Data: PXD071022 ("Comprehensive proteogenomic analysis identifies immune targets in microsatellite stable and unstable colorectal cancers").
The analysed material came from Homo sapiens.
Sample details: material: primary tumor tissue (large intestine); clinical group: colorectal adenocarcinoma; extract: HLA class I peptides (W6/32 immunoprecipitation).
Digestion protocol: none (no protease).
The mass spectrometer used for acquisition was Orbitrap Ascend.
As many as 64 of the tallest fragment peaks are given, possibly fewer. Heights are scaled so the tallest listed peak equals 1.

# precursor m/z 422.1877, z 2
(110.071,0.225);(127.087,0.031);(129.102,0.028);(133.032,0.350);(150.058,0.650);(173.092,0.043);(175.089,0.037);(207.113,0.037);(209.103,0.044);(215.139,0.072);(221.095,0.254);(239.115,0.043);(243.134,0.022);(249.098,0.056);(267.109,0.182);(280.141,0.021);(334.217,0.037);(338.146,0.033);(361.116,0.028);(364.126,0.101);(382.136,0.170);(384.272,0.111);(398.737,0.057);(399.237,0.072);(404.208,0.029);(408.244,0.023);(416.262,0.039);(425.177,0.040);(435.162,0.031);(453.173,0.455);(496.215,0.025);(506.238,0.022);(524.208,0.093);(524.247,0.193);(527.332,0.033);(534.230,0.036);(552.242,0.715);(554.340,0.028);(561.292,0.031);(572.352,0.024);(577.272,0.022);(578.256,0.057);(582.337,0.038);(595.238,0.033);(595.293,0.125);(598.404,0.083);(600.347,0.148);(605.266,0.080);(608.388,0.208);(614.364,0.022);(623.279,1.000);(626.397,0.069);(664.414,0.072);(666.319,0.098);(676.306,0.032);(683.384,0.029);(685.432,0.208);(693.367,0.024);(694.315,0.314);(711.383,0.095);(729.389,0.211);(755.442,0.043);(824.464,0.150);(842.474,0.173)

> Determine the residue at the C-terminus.
M, that is, methionine.

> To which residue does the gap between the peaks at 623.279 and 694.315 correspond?
For a gap of 71.036, the match is alanine (A), with residue mass 71.037.

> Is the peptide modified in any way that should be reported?
No modification to report.

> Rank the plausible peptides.
HEDAVAAM
Confidence: confident

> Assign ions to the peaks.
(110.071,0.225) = H immonium;(127.087,0.031) = ?;(129.102,0.028) = ?;(133.032,0.350) = ?;(150.058,0.650) = y(1);(173.092,0.043) = ?;(175.089,0.037) = ?;(207.113,0.037) = ?;(209.103,0.044) = ?;(215.139,0.072) = ?;(221.095,0.254) = y(2);(239.115,0.043) = a(2);(243.134,0.022) = ?;(249.098,0.056) = b(2)-H2O;(267.109,0.182) = b(2);(280.141,0.021) = ?;(334.217,0.037) = ?;(338.146,0.033) = ?;(361.116,0.028) = ?;(364.126,0.101) = b(3)-H2O;(382.136,0.170) = b(3);(384.272,0.111) = ?;(398.737,0.057) = ?;(399.237,0.072) = ?;(404.208,0.029) = ?;(408.244,0.023) = ?;(416.262,0.039) = ?;(425.177,0.040) = a(4);(435.162,0.031) = b(4)-H2O;(453.173,0.455) = b(4);(496.215,0.025) = ?;(506.238,0.022) = ?;(524.208,0.093) = ?;(524.247,0.193) = a(5);(527.332,0.033) = ?;(534.230,0.036) = b(5)-H2O;(552.242,0.715) = b(5);(554.340,0.028) = ?;(561.292,0.031) = ?;(572.352,0.024) = ?;(577.272,0.022) = ?;(578.256,0.057) = ?;(582.337,0.038) = ?;(595.238,0.033) = ?;(595.293,0.125) = ?;(598.404,0.083) = ?;(600.347,0.148) = ?;(605.266,0.080) = b(6)-H2O;(608.388,0.208) = ?;(614.364,0.022) = ?;(623.279,1.000) = b(6);(626.397,0.069) = ?;(664.414,0.072) = ?;(666.319,0.098) = a(7);(676.306,0.032) = b(7)-H2O;(683.384,0.029) = ?;(685.432,0.208) = ?;(693.367,0.024) = ?;(694.315,0.314) = b(7);(711.383,0.095) = ?;(729.389,0.211) = ?;(755.442,0.043) = ?;(824.464,0.150) = ?;(842.474,0.173) = ?

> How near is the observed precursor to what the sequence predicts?
Against the calculated m/z of 422.1869, the error is +1.9 ppm.

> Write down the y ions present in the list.
y1 and y2.